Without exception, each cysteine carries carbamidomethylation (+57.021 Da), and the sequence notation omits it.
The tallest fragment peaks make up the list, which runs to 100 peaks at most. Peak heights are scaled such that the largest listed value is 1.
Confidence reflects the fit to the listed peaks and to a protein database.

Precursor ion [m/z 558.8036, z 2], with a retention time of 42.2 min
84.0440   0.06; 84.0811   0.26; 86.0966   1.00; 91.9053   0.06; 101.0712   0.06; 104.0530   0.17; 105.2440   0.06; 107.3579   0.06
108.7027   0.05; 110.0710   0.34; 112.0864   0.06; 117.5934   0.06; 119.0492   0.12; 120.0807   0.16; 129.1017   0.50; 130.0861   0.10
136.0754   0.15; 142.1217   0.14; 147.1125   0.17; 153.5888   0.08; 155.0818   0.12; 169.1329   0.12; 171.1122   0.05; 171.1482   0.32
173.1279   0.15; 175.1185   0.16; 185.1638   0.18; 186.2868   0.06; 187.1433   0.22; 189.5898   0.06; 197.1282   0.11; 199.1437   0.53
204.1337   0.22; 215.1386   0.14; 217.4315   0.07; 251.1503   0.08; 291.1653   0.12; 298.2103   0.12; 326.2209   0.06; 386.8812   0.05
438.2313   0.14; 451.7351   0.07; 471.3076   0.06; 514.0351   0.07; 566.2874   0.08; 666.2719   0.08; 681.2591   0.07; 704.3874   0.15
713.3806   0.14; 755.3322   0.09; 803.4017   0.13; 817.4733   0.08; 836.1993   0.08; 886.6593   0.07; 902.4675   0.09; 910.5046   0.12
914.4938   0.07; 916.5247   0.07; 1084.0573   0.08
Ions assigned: 147.1125 y1 | 204.1337 y2 | 291.1653 y3 | 438.2313 y4 | 803.4017 y7 | 902.4675 y8 | 451.7351 y8^2 | 215.1386 b2 | 566.2874 b5 | 129.1017 y1-18 | 130.0861 y1-17 | 197.1282 b2-18 | 187.1433 a2 | 84.0811 imm K-17 | 86.0966 imm L/I | 110.0710 imm H | 120.0807 imm F
Best hit: LTVDHIFSGK
Certainty: high
Chemical formula: C51H81N13O15
Theoretical neutral mass: 1115.5975 Da
Bond coverage: 7 of 9
Protein's organism: Nitrospira moscoviensis
Measured neutral mass: 1115.593 Da
Residues the ladder does not order: L1-T2, D4-H5

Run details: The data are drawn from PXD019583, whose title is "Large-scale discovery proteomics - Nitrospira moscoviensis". The sample originates from Nitrospira moscoviensis. The protease here was trypsin. The instrument used was Q Exactive.